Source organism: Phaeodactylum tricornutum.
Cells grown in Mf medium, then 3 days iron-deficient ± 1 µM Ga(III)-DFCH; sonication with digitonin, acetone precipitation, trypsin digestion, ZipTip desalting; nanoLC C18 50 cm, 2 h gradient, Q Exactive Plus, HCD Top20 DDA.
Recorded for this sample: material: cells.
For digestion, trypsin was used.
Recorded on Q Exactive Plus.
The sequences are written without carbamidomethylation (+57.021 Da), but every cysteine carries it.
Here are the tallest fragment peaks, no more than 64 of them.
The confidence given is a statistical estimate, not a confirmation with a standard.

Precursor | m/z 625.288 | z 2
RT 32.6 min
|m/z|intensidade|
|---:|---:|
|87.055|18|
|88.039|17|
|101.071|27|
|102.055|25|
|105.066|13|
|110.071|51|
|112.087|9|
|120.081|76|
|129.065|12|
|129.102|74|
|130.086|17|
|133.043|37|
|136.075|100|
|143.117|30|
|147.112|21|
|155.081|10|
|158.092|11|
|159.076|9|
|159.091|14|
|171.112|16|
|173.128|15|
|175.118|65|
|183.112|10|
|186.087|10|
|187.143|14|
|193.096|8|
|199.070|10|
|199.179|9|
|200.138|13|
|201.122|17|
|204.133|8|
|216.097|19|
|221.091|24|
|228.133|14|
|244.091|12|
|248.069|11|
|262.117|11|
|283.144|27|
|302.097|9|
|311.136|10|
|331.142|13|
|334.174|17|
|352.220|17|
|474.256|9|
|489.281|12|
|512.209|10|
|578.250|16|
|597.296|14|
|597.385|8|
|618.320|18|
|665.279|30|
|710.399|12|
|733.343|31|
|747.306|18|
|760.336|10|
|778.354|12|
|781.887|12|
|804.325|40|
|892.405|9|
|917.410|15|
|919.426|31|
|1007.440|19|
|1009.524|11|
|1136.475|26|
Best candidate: IGCWDEQSVR (0.99)
Modified residues: only the fixed ones
Molecular formula: C52H80N16O18S
Calculated monoisotopic mass: 1248.5557 Da
Explained intensity: 29%
Bond coverage: 7 of 9
Source protein: Myosin B (C6JVY4)
Location: 1853-1862
Stretches of unproven order: Q7-V9
Peak annotations: imm D (88.039), imm Q (101.071), imm E (102.055), imm R-17 (112.087), imm C(cam) (133.043), a2 (143.117), y1-17 (158.092), imm W (159.091), b2 (171.112), y1 (175.118), b3 (331.142), y4 (489.281), y5 (618.320), y6 (733.343), y7 (919.426), y9 (1136.475)